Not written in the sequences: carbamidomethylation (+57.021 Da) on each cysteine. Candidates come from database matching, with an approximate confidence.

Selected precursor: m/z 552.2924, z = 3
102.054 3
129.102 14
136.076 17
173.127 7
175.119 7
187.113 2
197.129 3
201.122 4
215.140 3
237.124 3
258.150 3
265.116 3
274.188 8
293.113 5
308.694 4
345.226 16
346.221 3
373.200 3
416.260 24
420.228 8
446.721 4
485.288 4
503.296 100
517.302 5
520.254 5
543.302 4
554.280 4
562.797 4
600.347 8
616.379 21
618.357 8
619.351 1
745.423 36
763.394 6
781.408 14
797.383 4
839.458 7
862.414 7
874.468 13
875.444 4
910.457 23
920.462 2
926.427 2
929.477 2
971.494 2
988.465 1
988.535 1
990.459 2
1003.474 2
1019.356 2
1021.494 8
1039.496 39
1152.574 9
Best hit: LKSSTTYEEISAAVR
Assignment confidence: 0.95
Other candidates: KLSSTTYEEISAAVR, 0.05
Formula: C71H119N19O26
Theoretical neutral mass: 1653.8574 Da
Mass error: -1.2 ppm
Explained intensity: 77%
Bond coverage: 10 of 14
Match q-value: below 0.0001
Observed mass: 1653.855 Da
Stretches of unproven order: L1-T5
Fragment annotation (first sequence): y1 at 175.119, y2 at 274.188, y3 at 345.226, y4 at 416.260, y5 at 503.296, y6 at 616.379, y6^2 at 308.694, y7 at 745.423, y8 at 874.468, b5 at 517.302, b6 at 618.357, b7 at 781.408, b8 at 910.457, b9 at 1039.496, b9^2 at 520.254, b10 at 1152.574, y5-H2O at 485.288, b6-H2O at 600.347, b7-H2O at 763.394, b8-H2O^2 at 446.721, b9-H2O at 1021.494, int(YE) at 293.113, imm Y at 136.076

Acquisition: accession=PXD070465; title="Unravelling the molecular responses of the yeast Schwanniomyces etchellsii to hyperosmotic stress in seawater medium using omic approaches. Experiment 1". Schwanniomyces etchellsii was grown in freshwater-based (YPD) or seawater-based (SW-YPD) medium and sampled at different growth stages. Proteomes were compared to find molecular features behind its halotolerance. Conditions of this sample: organism: Schwanniomyces etchellsii; strain: CECT 11406; material: yeast cells. Peptides were produced with trypsin as the protease. Acquired on TripleTOF 6600+.